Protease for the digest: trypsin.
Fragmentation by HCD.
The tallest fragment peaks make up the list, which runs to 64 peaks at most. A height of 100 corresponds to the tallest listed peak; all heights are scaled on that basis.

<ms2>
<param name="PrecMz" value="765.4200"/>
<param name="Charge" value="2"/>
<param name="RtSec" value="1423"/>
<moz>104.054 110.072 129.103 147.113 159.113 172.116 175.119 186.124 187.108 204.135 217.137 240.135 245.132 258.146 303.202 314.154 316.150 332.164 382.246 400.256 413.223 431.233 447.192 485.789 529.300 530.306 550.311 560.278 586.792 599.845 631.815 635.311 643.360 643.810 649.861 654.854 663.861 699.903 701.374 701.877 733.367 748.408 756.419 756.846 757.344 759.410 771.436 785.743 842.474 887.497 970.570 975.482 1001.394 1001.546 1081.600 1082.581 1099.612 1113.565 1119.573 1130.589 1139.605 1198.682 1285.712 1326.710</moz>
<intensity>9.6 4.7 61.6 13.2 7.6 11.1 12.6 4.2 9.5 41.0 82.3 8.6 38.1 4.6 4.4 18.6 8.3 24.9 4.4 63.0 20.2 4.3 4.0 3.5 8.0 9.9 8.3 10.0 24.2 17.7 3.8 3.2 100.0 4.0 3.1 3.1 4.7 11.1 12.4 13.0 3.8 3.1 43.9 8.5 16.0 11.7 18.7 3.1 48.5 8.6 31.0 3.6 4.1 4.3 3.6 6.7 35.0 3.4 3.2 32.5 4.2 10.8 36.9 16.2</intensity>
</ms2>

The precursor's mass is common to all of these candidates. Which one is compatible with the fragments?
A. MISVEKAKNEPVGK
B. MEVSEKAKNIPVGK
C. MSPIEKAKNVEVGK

Answer A: MISVEKAKNEPVGK.

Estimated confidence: 99%
Peak labels: 104.054 is immonium M, 129.103 is y1-H2O, 147.113 is y1, 186.124 is y2-H2O, 187.108 is y2-NH3, 204.135 is y2, 217.137 is a2, 240.135 is internal-EK-H2O, 245.132 is b2, 258.146 is internal-EK, 303.202 is y3, 314.154 is b3-H2O, 316.150 is internal-SVE, 332.164 is b3, 382.246 is y4-H2O, 400.256 is y4, 413.223 is b4-H2O, 431.233 is b4, 485.789 is y9++, 529.300 is y5, 550.311 is y10++, 560.278 is b5, 599.845 is y11++, 643.360 is y12++, 654.854 is b12-H2O++, 663.861 is b12++, 699.903 is y13++, 756.419 is precursor-H2O++, 759.410 is b7, 771.436 is y7, 842.474 is y8, 887.497 is b8, 970.570 is y9, 1001.546 is b9, 1081.600 is y10-H2O, 1082.581 is y10-NH3, 1099.612 is y10, 1113.565 is b10-NH3, 1130.589 is b10, 1198.682 is y11, 1285.712 is y12, 1326.710 is b12